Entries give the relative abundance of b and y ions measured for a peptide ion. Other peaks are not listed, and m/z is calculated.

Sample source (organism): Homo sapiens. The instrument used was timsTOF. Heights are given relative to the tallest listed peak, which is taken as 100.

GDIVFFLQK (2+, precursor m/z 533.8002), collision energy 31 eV
286.140 77 b3
388.255 92 y3
535.324 53 y4
679.345 66 b6
682.392 45 y5
781.461 65 y6
894.545 100 y7

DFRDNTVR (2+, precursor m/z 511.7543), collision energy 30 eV
274.187 25 y2
489.278 100 y4
604.305 34 y5
648.274 57 b5
749.321 31 b6
848.390 70 b7
907.474 60 y7

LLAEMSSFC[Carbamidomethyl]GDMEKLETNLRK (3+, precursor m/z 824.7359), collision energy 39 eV
427.255 42 b4
558.296 41 b5
717.375 52 y12^2
760.431 40 y6
870.924 97 y14^2
873.515 39 y7
957.956 81 y16^2
1023.476 29 y17^2
1087.998 100 y18^2
1123.516 37 y19^2

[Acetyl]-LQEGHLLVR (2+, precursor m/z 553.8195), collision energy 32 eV
175.119 4 y1
284.160 6 b2
387.271 49 y3
470.225 7 b4
500.355 83 y4
607.283 26 b5
637.414 100 y5
720.367 7 b6
932.520 6 b8

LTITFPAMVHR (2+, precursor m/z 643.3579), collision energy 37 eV
312.178 46 y2
411.246 33 y3
429.271 32 b4
542.287 40 y4
613.324 25 y5
710.377 100 y6
857.445 34 y7
958.493 12 y8
1071.577 20 y9

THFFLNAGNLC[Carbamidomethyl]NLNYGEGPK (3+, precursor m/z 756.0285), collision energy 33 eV
239.114 46 b2
301.187 44 y3
386.182 29 b3
416.211 21 b7^2
430.230 10 y4
439.224 40 y8^2
487.251 24 y5
496.246 34 y9^2
501.743 50 b9^2
533.251 10 b4
558.285 23 b10^2
576.261 51 y10^2
632.803 23 y11^2
638.301 21 b11^2
646.335 65 b5
650.314 30 y6
695.322 27 b12^2
718.335 28 y13^2
751.864 36 b13^2
753.854 30 y14^2
760.378 48 b6
764.357 100 y7
831.415 44 b7
867.417 24 y16^2
877.441 13 y8
888.436 40 b8
890.417 19 b15^2
991.484 47 y9
1002.479 43 b9
1115.563 35 b10
1151.515 26 y10
1264.599 8 y11
1378.642 29 y12